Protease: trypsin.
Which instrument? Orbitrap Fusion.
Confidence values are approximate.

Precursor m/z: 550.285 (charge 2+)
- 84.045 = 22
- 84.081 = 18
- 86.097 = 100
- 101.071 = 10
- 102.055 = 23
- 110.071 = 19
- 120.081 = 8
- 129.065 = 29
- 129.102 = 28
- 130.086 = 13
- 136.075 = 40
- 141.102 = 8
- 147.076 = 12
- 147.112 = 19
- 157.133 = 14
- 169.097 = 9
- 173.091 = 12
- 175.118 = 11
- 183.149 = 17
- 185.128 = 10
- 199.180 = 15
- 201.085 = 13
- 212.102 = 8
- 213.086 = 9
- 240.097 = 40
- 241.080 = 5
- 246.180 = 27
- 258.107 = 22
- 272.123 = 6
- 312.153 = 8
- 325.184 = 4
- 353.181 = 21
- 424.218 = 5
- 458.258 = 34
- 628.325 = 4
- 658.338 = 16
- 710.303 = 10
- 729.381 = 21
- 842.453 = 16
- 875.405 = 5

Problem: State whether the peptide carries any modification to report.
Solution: No, none to report.

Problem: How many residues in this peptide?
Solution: Length: 10 residues.

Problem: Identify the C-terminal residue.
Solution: K, lysine.

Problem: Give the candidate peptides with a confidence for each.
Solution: EQLAAEPDVK - 0.99

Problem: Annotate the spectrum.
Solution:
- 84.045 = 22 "immonium E-H2O"
- 84.081 = 18 "immonium K-NH3"
- 86.097 = 100 "immonium L/I"
- 101.071 = 10 "immonium Q"
- 102.055 = 23 "a1"
- 110.071 = 19 "unknown"
- 120.081 = 8 "unknown"
- 129.065 = 29 "unknown"
- 129.102 = 28 "y1-H2O"
- 130.086 = 13 "y1-NH3"
- 136.075 = 40 "unknown"
- 141.102 = 8 "unknown"
- 147.076 = 12 "unknown"
- 147.112 = 19 "y1"
- 157.133 = 14 "int(LA-CO)"
- 169.097 = 9 "unknown"
- 173.091 = 12 "int(AE-CO)"
- 175.118 = 11 "unknown"
- 183.149 = 17 "unknown"
- 185.128 = 10 "int(LA)"
- 199.180 = 15 "unknown"
- 201.085 = 13 "int(AE)"
- 212.102 = 8 "unknown"
- 213.086 = 9 "int(PD)"
- 240.097 = 40 "b2-H2O"
- 241.080 = 5 "b2-NH3"
- 246.180 = 27 "y2"
- 258.107 = 22 "b2"
- 272.123 = 6 "int(AAE)"
- 312.153 = 8 "int(PDV)"
- 325.184 = 4 "unknown"
- 353.181 = 21 "b3-H2O"
- 424.218 = 5 "b4-H2O"
- 458.258 = 34 "y4"
- 628.325 = 4 "unknown"
- 658.338 = 16 "y6"
- 710.303 = 10 "unknown"
- 729.381 = 21 "y7"
- 842.453 = 16 "y8"
- 875.405 = 5 "unknown"

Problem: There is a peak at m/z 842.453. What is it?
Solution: The peak at m/z 842.453 is y8: the last 8 residues (LAAEPDVK), charge 1+.

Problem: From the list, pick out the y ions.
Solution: y1, y2, y4, y6, y7 and y8.

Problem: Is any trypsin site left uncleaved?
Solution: None.

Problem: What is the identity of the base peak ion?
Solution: What appears at m/z 86.097 is immonium L/I, namely the immonium ion of leucine or isoleucine.